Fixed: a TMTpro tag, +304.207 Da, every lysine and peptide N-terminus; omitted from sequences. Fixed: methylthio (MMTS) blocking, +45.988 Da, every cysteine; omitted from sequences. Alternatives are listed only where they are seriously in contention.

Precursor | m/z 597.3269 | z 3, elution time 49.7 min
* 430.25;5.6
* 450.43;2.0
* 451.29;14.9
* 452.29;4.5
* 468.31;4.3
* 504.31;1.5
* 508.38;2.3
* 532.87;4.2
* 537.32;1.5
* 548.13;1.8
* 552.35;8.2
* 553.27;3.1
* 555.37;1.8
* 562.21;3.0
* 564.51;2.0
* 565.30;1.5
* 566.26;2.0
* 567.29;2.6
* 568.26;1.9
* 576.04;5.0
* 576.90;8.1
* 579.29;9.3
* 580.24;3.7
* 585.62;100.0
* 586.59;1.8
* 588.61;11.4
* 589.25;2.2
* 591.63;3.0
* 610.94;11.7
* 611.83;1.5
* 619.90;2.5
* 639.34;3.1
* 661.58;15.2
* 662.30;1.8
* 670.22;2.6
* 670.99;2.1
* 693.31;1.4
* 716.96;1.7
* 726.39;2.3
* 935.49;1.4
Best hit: SSVDLEESSTK (90%)
Modifications: only the fixed ones
Chemical formula: C63[13C]14H130N14[15N]4O29
Calculated mass: 1788.9602 Da
Precursor mass error: -0.8 ppm
Intensity explained: 29%
Bond coverage: 5 of 10
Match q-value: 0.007
Observed mass: 1788.959 Da
Order taken from the database: S1-E6
Marked peaks:
* 430.25;5.6 [?]
* 450.43;2.0 [?]
* 451.29;14.9 [y1+]
* 452.29;4.5 [y1+ isotope]
* 468.31;4.3 [b6++]
* 504.31;1.5 [?]
* 508.38;2.3 [?]
* 532.87;4.2 [b7++]
* 537.32;1.5 [?]
* 548.13;1.8 [?]
* 552.35;8.2 [y2+]
* 553.27;3.1 [y2+ isotope]
* 555.37;1.8 [?]
* 562.21;3.0 [?]
* 564.51;2.0 [?]
* 565.30;1.5 [?]
* 566.26;2.0 [?]
* 567.29;2.6 [b8-H2O++]
* 568.26;1.9 [?]
* 576.04;5.0 [?]
* 576.90;8.1 [?]
* 579.29;9.3 [?]
* 580.24;3.7 [?]
* 585.62;100.0 [?]
* 586.59;1.8 [?]
* 588.61;11.4 [?]
* 589.25;2.2 [?]
* 591.63;3.0 [?]
* 610.94;11.7 [b9-H2O++]
* 611.83;1.5 [?]
* 619.90;2.5 [b9++]
* 639.34;3.1 [y3+]
* 661.58;15.2 [b10-H2O++]
* 662.30;1.8 [?]
* 670.22;2.6 [?]
* 670.99;2.1 [?]
* 693.31;1.4 [?]
* 716.96;1.7 [?]
* 726.39;2.3 [y4+]
* 935.49;1.4 [?]

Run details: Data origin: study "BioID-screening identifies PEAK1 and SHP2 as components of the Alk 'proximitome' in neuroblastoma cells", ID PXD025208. Organism: Homo sapiens. Recorded for this sample: strain: neuroblastoma cell line expressing inducible ALK-BirA*; material: cells; extract: streptavidin pull-down of biotinylated proteins. Digested with trypsin. The spectra come from Orbitrap Fusion Lumos, and fragmentation was by CID. Fragment masses are of low resolution, good to about 0.5 m/z.